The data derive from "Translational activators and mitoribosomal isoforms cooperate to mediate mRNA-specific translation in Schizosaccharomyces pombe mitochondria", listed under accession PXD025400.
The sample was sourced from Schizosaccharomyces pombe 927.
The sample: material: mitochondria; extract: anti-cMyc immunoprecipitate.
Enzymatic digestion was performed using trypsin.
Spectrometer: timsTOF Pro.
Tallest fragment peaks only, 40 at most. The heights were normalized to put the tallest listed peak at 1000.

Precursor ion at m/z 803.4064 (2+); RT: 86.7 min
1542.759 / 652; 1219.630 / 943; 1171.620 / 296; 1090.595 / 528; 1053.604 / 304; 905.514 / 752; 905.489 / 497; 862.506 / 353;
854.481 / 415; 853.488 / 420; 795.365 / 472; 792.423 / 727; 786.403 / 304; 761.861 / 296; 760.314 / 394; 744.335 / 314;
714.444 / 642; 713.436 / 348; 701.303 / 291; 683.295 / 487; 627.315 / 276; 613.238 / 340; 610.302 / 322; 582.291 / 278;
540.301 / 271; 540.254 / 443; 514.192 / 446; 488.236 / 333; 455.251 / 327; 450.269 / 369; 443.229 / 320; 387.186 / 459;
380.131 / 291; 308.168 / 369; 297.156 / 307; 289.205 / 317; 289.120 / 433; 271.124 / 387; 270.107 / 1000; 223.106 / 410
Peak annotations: 450.269 [y4], 792.423 [y7], 905.514 [y8], 1090.595 [y10], 1219.630 [y11], 387.186 [b4], 701.303 [b7], 270.107 [b3-H2O], 613.238 [b6-NH3], 683.295 [b7-H2O]
Putative peptide: GTEVENALNDIFVGK
Confidence: 0.90
Formula: C70H112N18O25; Monoisotopic mass: 1604.8046 Da; Precursor mass error: -4.0 ppm; Explained intensity: 34%; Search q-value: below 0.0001; Measured neutral mass: 1604.798 Da